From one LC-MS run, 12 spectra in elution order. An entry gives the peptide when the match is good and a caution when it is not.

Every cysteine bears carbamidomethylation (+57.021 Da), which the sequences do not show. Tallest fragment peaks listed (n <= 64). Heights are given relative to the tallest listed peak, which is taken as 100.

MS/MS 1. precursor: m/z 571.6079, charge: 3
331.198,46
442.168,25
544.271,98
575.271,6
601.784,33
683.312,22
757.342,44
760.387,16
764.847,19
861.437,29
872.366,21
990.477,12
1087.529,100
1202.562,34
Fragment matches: 331.198 is y3 +PSK, 575.271 is y5 +ED, 760.387 is y7 +GK, 861.437 is y8 +T, 990.477 is y9 +E, 1087.529 is y10 +P, 544.271 is y10 2+, 1202.562 is y11 +D, 601.784 is y11 2+, 683.312 is y12 2+ +Y, 764.847 is y13 2+ +Y
Proposed peptides:
- AIYYDPETGKEDPSK, probability 0.99
Mods: none
Precursor error: +4.5 ppm
Share of listed intensity explained: 82%
Observed mass: 1711.802 Da

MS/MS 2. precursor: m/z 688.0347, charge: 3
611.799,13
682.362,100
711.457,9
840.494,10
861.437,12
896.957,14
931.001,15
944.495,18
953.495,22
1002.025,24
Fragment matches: 611.799 is y10 2+, 861.437 is y15 2+, 896.957 is y16 2+ +A, 953.495 is y17 2+ +L, 711.457 is b7, 840.494 is b8 +E, 944.495 is b17 2+, 682.362 is p-NH3 3+
Proposed peptides:
- RLASIGLENTEANRQAYR, probability 0.90
Mods: none
Precursor error: +5.2 ppm
Share of listed intensity explained: 84%
Observed mass: 2061.082 Da

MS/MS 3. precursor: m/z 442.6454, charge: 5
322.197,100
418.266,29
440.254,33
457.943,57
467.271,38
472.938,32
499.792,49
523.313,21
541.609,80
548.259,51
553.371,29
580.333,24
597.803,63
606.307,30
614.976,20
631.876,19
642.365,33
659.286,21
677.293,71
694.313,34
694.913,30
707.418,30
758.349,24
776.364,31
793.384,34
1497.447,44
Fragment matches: 694.313 is y5, 793.384 is y6 +V, 606.307 is y10 2+, 707.418 is b6, 418.266 is b7 2+ +K, 499.792 is b8 2+ +Y, 472.938 is b12 3+, 677.293 is y5-NH3, 776.364 is y6-NH3, 597.803 is y10-NH3 2+, 440.254 is b4-NH3, 631.876 is b11-NH3 2+
Proposed peptides:
- KSQILHKYPALHVEENFR, probability 0.90
Mods: none
Precursor error: +4.6 ppm
Share of listed intensity explained: 44%
Observed mass: 2208.191 Da

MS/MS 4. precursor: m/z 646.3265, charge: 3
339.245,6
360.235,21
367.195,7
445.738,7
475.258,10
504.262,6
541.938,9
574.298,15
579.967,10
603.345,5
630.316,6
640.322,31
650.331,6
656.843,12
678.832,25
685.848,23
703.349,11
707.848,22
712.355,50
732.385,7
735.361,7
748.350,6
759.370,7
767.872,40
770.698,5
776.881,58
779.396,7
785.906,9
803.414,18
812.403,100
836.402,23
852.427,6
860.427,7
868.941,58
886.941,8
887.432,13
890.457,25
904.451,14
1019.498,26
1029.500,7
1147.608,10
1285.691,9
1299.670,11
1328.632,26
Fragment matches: 475.258 is y5, 603.345 is y6 +K, 732.385 is y7 +E, 803.414 is y8 +A, 890.457 is y9 +S, 445.738 is y9 2+, 1019.498 is y10 +E, 1147.608 is y11 +K, 574.298 is y11 2+, 712.355 is y13 2+ +FE, 776.881 is y14 2+ +E, 812.403 is y15 2+ +A, 868.941 is y16 2+ +L, 904.451 is y17 2+ +A, 630.316 is y12-NH3 2+, 703.349 is y13-H2O 2+, 767.872 is y14-H2O 2+, 860.427 is y16-NH3 2+, 367.195 is b4-H2O, 1029.500 is b9-H2O, 640.322 is p-H2O 3+
Proposed peptides:
- EALAEFEKESAEKDVGGK, probability 0.99
Mods: none
Precursor error: +7.8 ppm
Share of listed intensity explained: 65%
Observed mass: 1935.958 Da

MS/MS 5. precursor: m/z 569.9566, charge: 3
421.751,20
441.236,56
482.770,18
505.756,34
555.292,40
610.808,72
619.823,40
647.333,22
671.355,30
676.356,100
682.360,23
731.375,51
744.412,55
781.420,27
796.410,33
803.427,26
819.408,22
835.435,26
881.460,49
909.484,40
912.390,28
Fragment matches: 744.412 is y6, 881.460 is y7 +H, 441.236 is y7 2+, 505.756 is y8 2+ +E, 555.292 is y9 2+ +V, 619.823 is y10 2+ +E, 676.356 is y11 2+ +L, 610.808 is y10-H2O 2+, 731.375 is y12-H2O 2+
Proposed peptides:
- NNQLEVEHCLINPK, probability 0.90
Mods: only the fixed ones
Precursor error: +4.1 ppm
Share of listed intensity explained: 61%
Observed mass: 1706.848 Da

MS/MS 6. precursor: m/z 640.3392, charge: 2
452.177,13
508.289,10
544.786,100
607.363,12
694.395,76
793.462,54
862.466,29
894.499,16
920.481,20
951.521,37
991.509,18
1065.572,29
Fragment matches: 508.289 is y4, 607.363 is y5 +V, 694.395 is y6 +S, 793.462 is y7 +V, 894.499 is y8 +T, 951.521 is y9 +G, 1065.572 is y10 +N
Proposed peptides:
- VDNGTVSVGYIR, probability 0.99
Mods: none
Precursor error: +5.5 ppm
Share of listed intensity explained: 57%
Observed mass: 1278.664 Da

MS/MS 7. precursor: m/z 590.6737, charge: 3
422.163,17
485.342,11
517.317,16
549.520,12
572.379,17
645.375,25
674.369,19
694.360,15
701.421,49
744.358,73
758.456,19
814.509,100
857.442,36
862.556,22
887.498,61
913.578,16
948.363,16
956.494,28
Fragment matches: 485.342 is y4, 572.379 is y5 +S, 701.421 is y6 +E, 814.509 is y7 +L, 913.578 is y8 +V, 744.358 is b7, 857.442 is b8 +L
Proposed peptides:
- DKGQTVDLVLESKPLK, probability 0.90
Mods: none
Precursor error: +3.3 ppm
Share of listed intensity explained: 55%
Observed mass: 1768.999 Da

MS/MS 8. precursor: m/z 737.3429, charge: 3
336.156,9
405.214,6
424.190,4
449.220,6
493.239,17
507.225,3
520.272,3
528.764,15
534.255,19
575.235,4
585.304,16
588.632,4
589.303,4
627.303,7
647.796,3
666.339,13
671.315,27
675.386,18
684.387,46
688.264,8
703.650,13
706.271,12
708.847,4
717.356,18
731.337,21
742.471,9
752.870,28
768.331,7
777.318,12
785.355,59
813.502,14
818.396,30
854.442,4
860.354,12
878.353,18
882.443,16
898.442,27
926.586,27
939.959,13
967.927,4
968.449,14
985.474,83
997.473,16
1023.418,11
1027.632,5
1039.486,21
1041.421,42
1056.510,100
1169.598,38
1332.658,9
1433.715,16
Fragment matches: 405.214 is y3 +ETR, 534.255 is y4 +E, 671.315 is y5 +H, 336.156 is y5 2+, 785.355 is y6 +N, 898.442 is y7 +L, 985.474 is y8 +S, 493.239 is y8 2+, 1056.510 is y9 +A, 528.764 is y9 2+, 1169.598 is y10 +L, 585.304 is y10 2+, 1332.658 is y11 +Y, 1433.715 is y12 +T, 717.356 is y12 2+, 752.870 is y13 2+ +A, 818.396 is y14 2+ +M, 882.443 is y15 2+ +K, 939.959 is y16 2+ +D, 997.473 is y17 2+ +D, 575.235 is b5, 706.271 is b6 +M, 777.318 is b7 +A, 878.353 is b8 +T, 1041.421 is b9 +Y, 967.927 is b17 2+, 768.331 is y6-NH3, 968.449 is y8-NH3, 1039.486 is y9-NH3, 708.847 is y12-NH3 2+, 688.264 is b6-H2O, 860.354 is b8-H2O, 1023.418 is b9-H2O, 647.796 is b12-H2O 2+, 731.337 is p-H2O 3+
Proposed peptides:
- TDDDKMATYLASLNHEETR, probability 0.99
Mods: none
Precursor error: +5.0 ppm
Share of listed intensity explained: 81%
Observed mass: 2209.007 Da

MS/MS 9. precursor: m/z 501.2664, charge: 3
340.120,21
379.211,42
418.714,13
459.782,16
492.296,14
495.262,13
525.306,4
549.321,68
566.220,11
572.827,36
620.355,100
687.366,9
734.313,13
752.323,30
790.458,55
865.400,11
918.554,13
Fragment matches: 379.211 is y3 +FGR, 492.296 is y4 +L, 549.321 is y5 +G, 620.355 is y6 +A, 790.458 is y8 +GI, 918.554 is y9 +K, 459.782 is y9 2+, 572.827 is y11 2+ +PE, 687.366 is y13 2+ +ND, 566.220 is b5-H2O, 752.323 is b7-NH3, 495.262 is p-H2O 3+, 525.306 is PEKGI internal
Proposed peptides:
- QNDPEKGIAGLFGR, probability 0.99
Mods: none
Precursor error: +5.9 ppm
Share of listed intensity explained: 88%
Observed mass: 1500.777 Da

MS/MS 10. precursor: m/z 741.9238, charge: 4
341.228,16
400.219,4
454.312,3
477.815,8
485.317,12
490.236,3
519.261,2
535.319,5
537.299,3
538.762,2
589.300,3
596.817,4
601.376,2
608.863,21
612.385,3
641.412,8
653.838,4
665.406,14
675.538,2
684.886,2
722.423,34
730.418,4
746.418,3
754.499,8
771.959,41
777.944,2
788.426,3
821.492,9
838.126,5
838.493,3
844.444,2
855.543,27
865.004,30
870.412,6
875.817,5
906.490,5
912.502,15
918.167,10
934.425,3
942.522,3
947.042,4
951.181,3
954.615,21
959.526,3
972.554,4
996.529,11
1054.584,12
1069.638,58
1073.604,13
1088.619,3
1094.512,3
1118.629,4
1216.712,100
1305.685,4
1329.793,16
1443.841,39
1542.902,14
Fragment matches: 485.317 is y4, 641.412 is y5 +R, 754.499 is y6 +L, 855.543 is y7 +T, 954.615 is y8 +V, 477.815 is y8 2+, 1069.638 is y9 +D, 535.319 is y9 2+, 1216.712 is y10 +F, 608.863 is y10 2+, 1329.793 is y11 +I, 665.406 is y11 2+, 1443.841 is y12 +N, 722.423 is y12 2+, 1542.902 is y13 +V, 771.959 is y13 2+, 821.492 is y14 2+ +V, 865.004 is y15 2+ +S, 918.167 is y23 3+, 454.312 is b4, 601.376 is b5 +F, 730.418 is b6 +E, 972.554 is b8 +KN, 1073.604 is b9 +T, 537.299 is b9 2+, 1305.685 is b11-H2O, 653.838 is b11-NH3 2+, 400.219 is SVVN internal, 490.236 is NIFD internal, 519.261 is FEKN internal
Proposed peptides:
- IVQLFEKNTYSVVNIFDVTLRPQLK, probability 0.99
Mods: none
Precursor error: +6.0 ppm
Share of listed intensity explained: 80%
Observed mass: 2963.666 Da

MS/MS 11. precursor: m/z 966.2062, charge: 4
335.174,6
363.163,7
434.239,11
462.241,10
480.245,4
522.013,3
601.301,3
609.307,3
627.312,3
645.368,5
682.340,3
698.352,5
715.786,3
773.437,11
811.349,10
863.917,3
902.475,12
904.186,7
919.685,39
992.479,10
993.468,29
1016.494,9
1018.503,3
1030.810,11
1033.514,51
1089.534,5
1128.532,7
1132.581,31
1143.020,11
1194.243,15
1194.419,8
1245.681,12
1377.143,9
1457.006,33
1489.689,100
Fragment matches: 645.368 is y5, 773.437 is y6 +Q, 902.475 is y7 +E, 1033.514 is y8 +M, 1132.581 is y9 +V, 1245.681 is y10 +L, 863.917 is y14 2+, 1489.689 is y24 2+, 993.468 is y24 3+, 919.685 is y30 4+, 480.245 is b5, 627.312 is b6 +F, 1016.494 is y8-NH3, 363.163 is b4-H2O, 462.241 is b5-H2O, 609.307 is b6-H2O, 601.301 is PVFEQ internal, 698.352 is PPVFEQ internal
Proposed peptides:
- EGPPVFEQPEMTYEKLMEYGNM(+15.99)LVMEQENVKR, probability 0.65
- EGPPVFEQPEMTYEKLM(+15.99)EYGNMLVMEQENVKR, probability 0.15
- EGPPVFEQPEM(+15.99)TYEKLMEYGNMLVMEQENVKR, probability 0.10
Observed mass: 3860.796 Da

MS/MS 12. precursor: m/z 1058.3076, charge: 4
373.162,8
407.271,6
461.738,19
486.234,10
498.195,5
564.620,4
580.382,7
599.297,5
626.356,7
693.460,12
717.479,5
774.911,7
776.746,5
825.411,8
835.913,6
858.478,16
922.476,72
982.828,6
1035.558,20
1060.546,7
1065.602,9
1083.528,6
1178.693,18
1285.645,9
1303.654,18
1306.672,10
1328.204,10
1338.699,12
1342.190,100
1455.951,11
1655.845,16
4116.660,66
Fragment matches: 407.271 is y3 +FIK, 825.411 is y7, 922.476 is y8 +P, 461.738 is y8 2+, 1035.558 is y9 +L, 486.234 is b4, 1065.602 is b10, 1178.693 is b11 +L, 1285.645 is b23 2+, 1342.190 is b24 2+ +I
Proposed peptides:
- EGWIIGKPAILLYTADAGENWDRIPLSSQLPGDM(+15.99)VFIK, probability 0.60
- something unlisted, probability 0.40
Observed mass: 4229.201 Da

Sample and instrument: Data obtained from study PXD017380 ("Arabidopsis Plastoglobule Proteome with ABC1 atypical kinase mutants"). Sample from Arabidopsis thaliana. Proteolysis: trypsin. The instrument was Q Exactive.